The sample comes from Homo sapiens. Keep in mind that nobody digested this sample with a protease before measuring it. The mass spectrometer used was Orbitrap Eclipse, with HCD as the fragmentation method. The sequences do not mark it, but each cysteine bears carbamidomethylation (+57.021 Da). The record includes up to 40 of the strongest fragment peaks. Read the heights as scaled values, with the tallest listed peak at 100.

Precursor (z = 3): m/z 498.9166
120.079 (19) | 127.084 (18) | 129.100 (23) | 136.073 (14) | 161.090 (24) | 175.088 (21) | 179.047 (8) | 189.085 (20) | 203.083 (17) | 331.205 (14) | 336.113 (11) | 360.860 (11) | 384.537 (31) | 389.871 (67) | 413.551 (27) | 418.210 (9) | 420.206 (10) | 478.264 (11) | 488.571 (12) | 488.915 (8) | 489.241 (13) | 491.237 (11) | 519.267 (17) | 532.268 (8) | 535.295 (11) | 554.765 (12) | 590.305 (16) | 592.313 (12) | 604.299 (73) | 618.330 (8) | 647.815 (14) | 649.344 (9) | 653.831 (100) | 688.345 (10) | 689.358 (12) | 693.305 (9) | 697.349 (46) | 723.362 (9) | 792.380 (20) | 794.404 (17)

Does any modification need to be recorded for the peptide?
No, there is none to report.

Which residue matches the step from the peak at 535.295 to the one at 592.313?
Here the gap is 57.018, a match for glycine (G) with its residue mass of 57.021.

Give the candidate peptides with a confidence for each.
TSVSRSGGGGGGGFGRV
Confidence: 0.99

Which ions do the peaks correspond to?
{"immonium F": 120.079, "a2+": 161.090, "b2+": 189.085, "y3+": 331.205, "y5+": 535.295, "y6+": 592.313, "y14++": 604.299, "b6+": 618.330, "y7+": 649.344, "y15++": 653.831, "y16-H2O++": 688.345, "y16++": 697.349}

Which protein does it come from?
Keratin, type II cytoskeletal 5 (KRT5, P13647), residues 33 to 49.